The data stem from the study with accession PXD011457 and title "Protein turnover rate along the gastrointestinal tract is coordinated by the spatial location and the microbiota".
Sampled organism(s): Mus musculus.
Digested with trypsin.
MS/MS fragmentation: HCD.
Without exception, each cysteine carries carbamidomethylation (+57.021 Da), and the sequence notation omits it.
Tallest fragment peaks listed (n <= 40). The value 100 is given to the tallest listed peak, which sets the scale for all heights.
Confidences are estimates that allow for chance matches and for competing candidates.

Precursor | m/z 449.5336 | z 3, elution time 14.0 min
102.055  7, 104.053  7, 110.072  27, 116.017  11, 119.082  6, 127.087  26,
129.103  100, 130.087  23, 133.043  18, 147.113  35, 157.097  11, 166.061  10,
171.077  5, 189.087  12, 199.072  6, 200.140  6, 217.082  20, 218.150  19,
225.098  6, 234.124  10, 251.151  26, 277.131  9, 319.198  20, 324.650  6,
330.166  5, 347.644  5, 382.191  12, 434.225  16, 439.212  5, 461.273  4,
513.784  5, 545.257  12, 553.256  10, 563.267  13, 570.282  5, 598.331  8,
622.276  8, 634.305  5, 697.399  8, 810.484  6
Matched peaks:
102.055: E immonium
104.053: M immonium
110.072: H immonium
129.103: y1-H2O
130.087: y1-NH3
133.043: C(cam) immonium
147.113: y1
189.087: internal-N(deam)T-CO
199.072: internal-N(deam)T-H2O
200.140: y2-H2O
217.082: internal-N(deam)T
218.150: y2
251.151: b2
277.131: b5++
319.198: y3
382.191: b3
434.225: y4
439.212: b4
545.257: y5-H2O
553.256: b5
563.267: y5
634.305: y6
Best hit: IHMGNCAEN(deam)TAK
Match confidence: 99%
Calculated mass: 1345.5755 Da
Precursor error: +2.6 ppm
Matched intensity: 74%
Cleavages seen: 10 of 11
Protein: Acetyl-CoA acetyltransferase, mitochondrial (Acat1, Q8QZT1)
Residues: 188-199
Protein's organism: Mus musculus
Precursor neutral mass: 1345.579 Da
Stretches of unproven order: I1-H2